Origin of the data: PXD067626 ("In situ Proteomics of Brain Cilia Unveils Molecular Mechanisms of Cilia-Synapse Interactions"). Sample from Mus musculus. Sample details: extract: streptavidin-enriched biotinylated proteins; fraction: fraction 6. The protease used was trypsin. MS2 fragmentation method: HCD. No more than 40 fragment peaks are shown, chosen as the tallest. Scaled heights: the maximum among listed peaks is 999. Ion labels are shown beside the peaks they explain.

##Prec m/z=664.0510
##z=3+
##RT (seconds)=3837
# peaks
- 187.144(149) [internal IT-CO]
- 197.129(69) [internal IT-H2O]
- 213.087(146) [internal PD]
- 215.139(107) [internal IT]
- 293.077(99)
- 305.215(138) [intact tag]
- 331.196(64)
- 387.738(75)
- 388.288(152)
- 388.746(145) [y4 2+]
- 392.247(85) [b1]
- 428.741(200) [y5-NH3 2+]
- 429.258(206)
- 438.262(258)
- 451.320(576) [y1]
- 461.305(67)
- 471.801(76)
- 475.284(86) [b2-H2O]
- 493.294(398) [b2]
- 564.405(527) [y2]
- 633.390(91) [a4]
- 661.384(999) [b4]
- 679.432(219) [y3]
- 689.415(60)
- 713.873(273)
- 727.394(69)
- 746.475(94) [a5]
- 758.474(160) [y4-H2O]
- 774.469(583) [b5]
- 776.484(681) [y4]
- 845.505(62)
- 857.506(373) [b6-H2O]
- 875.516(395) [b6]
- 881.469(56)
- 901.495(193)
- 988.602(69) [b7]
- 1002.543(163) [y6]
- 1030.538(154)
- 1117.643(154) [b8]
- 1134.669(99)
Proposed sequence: (+304.21)-STPAITLEN(-17.03)PDIK(+304.21) (0.90)
Calculated monoisotopic mass: 1989.1280 Da | Precursor mass error: +1.6 ppm | Intensity explained: 77% | Bonds covered: 11 of 12